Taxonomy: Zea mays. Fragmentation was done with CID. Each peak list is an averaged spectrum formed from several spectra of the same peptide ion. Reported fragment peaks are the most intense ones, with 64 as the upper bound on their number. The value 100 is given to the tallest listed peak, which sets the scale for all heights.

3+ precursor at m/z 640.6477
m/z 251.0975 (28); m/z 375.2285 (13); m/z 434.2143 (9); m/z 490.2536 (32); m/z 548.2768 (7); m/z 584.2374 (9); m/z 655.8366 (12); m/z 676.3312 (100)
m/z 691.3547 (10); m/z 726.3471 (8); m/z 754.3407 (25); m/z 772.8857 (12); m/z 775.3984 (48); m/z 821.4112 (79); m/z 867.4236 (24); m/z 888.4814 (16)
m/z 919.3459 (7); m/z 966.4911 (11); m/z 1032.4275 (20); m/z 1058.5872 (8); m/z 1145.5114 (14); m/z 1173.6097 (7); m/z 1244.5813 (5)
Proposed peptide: DYPYAHDGLLVWDSIR, 99%
PTMs: none | Elemental formula: C89H126N22O26 | Cleavages seen: 12 of 15
Matched peaks:
m/z 251.0975: a2
m/z 375.2285: y3
m/z 490.2536: y4
m/z 584.2374: internal PYAHD
m/z 655.8366: y11 2+
m/z 676.3312: y5
m/z 691.3547: y12 2+
m/z 772.8857: y13 2+
m/z 775.3984: y6
m/z 821.4112: y14 2+
m/z 888.4814: y7
m/z 919.3459: b8
m/z 1032.4275: b9
m/z 1058.5872: y9
m/z 1145.5114: b10
m/z 1173.6097: y10
m/z 1244.5813: b11